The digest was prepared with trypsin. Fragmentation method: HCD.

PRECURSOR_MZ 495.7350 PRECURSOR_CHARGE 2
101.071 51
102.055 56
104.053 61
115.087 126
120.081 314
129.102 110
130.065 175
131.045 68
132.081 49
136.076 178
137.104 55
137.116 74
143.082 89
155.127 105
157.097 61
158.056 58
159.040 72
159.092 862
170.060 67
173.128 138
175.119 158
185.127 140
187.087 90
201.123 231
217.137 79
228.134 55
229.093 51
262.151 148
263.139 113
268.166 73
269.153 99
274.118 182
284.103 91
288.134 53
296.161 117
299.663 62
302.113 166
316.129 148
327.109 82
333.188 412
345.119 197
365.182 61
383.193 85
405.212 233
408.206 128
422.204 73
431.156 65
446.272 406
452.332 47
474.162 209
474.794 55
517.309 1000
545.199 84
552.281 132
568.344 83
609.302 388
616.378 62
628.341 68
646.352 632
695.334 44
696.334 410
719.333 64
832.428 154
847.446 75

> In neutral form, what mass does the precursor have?
Applying (m/z − 1.00728) × 2 yields 989.455 Da.

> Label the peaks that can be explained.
{"517.309": "y5", "159.092": "imm W", "646.352": "y6", "333.188": "y3", "446.272": "y4", "474.162": "b3", "345.119": "b2", "175.119": "y1", "832.428": "y7", "262.151": "y2", "316.129": "int(WE)", "185.127": "int(AI)", "408.206": "y7-NH3++", "545.199": "b4", "327.109": "b2-H2O", "159.040": "b1", "628.341": "y6-H2O", "131.045": "a1", "102.055": "imm E", "288.134": "int(WE-CO)"}

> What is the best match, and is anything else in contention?
(carb)-DWEAIASR, probability 99%

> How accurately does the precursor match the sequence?
Since the calculated m/z is 495.7356, the error works out to -1.2 ppm.

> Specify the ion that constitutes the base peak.
That peak, m/z 517.309, is y5: the last 5 residues (AIASR), charge 1+.

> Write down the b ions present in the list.
b1, b2, b3 and b4.

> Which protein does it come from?
YLP motif-containing protein 1 (YLPM1, P49750), residues 2069 to 2076.